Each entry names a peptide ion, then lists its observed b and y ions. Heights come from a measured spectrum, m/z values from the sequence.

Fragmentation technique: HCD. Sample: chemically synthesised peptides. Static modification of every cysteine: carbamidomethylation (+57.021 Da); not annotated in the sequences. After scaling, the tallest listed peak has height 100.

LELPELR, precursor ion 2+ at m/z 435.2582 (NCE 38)
175.12  34.3 <y1>
243.13  72.9 <b2>
257.65  19.6 <y4^2>
288.20  51.5 <y2>
417.25  10.4 <y3>
514.30  100.0 <y4>
627.38  52.5 <y5>
756.43  25.5 <y6>

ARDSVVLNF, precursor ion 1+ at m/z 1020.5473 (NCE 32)
228.15  22.0 <b2>
280.13  39.1 <y2>
343.17  67.7 <b3>
430.20  26.5 <b4>
628.34  39.4 <b6>
741.43  36.7 <b7>
855.47  100.0 <b8>

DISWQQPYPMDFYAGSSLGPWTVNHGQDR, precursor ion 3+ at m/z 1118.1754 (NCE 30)
175.12  21.6 <y1>
229.12  12.0 <b2>
316.15  20.8 <b3>
475.23  15.3 <y4>
612.28  7.0 <y5>
630.29  4.2 <b5>
633.80  5.0 <y11^2>
726.33  16.8 <y6>
758.35  12.5 <b6>
805.89  4.2 <y15^2>
825.40  4.3 <y7>
841.41  6.0 <y16^2>
926.44  4.5 <y8>
996.47  20.3 <y18^2>
1053.98  4.6 <y19^2>
1168.03  79.0 <y21^2>
1209.58  12.6 <y10>
1249.56  12.5 <y22^2>
1266.60  20.6 <y11>
1298.09  100.0 <y23^2>
1610.77  7.4 <y15>